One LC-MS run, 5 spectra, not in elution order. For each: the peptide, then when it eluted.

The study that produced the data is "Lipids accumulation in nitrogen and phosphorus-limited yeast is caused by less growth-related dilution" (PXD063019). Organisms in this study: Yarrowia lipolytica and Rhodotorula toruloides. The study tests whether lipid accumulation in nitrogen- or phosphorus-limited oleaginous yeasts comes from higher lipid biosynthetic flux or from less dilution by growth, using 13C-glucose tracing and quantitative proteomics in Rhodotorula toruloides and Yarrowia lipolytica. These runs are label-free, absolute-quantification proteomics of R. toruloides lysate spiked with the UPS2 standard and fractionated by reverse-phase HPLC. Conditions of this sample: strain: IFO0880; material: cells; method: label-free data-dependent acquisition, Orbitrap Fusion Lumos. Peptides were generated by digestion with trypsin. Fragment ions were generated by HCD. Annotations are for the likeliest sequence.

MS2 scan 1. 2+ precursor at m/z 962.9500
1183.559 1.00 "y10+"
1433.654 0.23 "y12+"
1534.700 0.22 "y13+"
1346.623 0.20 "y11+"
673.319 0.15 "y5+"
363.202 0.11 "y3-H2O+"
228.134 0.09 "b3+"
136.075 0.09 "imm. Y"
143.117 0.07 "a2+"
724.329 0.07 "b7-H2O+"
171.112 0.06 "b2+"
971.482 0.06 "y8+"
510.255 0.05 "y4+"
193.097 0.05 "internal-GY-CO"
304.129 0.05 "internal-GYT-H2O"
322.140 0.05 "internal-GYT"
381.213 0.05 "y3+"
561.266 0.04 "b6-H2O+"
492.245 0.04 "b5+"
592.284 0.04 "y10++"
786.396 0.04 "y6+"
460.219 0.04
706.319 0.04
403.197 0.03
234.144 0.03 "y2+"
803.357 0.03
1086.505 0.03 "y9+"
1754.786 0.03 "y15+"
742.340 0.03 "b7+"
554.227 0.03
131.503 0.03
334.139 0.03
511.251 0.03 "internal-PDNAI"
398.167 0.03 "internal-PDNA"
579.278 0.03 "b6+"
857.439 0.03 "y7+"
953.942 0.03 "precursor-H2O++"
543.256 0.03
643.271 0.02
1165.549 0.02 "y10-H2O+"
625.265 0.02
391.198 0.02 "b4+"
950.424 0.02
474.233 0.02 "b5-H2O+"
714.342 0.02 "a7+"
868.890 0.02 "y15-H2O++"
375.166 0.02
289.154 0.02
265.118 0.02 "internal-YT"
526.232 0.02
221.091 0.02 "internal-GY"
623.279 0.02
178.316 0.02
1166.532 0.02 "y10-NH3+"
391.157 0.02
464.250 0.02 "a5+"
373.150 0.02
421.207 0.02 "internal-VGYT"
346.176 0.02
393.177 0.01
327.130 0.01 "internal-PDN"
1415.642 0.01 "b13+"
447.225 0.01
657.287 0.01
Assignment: AVGYTSYPDNAIYEFSK
Conf.: 99%
Elution time: 66.1 minutes

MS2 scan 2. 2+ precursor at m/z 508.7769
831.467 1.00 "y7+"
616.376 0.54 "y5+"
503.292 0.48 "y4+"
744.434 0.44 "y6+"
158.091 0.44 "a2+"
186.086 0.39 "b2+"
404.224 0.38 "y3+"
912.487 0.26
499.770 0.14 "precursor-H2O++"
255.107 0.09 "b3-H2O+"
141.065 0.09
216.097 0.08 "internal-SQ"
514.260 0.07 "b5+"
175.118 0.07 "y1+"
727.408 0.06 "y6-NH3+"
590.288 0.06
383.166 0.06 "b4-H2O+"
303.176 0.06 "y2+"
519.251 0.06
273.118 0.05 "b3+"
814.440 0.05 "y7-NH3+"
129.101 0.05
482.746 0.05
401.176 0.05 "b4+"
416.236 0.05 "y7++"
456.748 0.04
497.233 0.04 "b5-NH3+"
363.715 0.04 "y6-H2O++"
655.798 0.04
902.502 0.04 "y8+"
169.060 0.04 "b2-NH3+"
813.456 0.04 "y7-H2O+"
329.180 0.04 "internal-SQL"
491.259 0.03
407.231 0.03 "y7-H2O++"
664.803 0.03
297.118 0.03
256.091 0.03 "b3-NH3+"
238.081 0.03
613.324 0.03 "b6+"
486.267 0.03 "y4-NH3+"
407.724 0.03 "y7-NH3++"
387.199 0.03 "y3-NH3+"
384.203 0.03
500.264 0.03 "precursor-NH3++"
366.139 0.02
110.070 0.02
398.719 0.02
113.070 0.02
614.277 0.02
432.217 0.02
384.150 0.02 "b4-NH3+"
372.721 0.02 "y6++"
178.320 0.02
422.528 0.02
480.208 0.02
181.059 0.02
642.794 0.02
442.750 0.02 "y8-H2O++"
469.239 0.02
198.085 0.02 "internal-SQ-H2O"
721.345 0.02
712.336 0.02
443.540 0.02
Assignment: NASQLVTQR
Conf.: 99%
Elution time: 23.5 minutes

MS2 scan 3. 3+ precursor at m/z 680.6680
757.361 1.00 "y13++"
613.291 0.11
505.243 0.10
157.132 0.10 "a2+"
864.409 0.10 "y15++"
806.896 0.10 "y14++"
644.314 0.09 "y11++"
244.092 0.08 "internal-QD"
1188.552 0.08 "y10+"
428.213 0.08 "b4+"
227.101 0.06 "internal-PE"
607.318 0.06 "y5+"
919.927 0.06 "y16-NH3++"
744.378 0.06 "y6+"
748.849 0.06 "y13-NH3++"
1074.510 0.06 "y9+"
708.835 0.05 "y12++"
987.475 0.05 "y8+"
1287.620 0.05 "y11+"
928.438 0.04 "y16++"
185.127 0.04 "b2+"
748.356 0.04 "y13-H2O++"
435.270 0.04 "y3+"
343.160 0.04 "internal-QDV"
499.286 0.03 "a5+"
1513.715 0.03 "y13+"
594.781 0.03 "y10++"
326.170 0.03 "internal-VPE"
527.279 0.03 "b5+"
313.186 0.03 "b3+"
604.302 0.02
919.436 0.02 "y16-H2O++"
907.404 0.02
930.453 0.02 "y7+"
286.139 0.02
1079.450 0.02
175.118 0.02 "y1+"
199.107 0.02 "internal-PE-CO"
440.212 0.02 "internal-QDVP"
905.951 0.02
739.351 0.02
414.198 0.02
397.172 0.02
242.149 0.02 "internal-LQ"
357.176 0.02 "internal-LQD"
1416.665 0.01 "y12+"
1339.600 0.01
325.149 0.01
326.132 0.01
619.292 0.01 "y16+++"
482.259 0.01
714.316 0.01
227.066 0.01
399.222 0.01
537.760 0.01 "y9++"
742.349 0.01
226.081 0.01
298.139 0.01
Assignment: ALQDVPEVNSGWHGDFIR
Conf.: 99%
Elution time: 64.3 minutes

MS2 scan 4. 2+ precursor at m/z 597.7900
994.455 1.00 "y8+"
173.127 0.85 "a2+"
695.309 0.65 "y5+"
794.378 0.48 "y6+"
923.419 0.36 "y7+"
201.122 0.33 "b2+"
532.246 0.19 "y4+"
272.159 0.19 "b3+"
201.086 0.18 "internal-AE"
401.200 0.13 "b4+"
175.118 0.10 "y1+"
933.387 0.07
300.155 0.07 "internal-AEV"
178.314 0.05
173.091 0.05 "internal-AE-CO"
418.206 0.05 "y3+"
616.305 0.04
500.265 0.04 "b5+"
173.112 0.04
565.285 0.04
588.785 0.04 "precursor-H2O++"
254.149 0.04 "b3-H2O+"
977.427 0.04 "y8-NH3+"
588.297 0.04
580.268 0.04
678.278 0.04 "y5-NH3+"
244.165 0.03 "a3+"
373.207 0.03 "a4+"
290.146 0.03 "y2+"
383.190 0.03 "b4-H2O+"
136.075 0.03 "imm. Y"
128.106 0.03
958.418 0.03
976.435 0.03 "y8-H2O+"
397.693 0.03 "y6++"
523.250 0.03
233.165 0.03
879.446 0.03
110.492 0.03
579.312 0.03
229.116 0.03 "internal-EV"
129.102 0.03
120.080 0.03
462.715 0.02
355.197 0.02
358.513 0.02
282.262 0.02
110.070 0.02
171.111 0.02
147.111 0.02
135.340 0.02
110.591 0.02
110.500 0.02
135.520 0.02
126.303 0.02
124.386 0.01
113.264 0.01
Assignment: SIAEVYNQDR
Conf.: 99%
Elution time: 32.9 minutes

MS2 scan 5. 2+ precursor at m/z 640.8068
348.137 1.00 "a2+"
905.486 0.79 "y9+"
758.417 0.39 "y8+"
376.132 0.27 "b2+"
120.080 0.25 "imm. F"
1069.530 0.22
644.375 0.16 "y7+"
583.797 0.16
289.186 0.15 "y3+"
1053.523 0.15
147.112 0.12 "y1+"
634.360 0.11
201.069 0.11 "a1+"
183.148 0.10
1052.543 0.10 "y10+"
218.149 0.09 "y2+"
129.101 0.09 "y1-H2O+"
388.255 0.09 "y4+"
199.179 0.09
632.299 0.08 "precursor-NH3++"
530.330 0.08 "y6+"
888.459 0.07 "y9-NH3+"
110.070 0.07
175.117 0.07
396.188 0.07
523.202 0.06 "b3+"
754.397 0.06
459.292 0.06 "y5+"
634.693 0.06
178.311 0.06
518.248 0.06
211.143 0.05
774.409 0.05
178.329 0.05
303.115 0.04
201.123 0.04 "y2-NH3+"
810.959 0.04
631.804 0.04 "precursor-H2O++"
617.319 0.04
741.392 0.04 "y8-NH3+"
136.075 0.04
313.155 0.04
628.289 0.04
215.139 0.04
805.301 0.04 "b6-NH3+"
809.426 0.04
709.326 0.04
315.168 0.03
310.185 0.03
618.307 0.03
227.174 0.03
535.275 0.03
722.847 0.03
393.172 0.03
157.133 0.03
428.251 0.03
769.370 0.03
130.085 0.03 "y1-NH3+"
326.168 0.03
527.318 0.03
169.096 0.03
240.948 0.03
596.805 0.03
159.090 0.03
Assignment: C(+125.05)FFNNAAVAAK
Conf.: 99%
Elution time: 63.7 minutes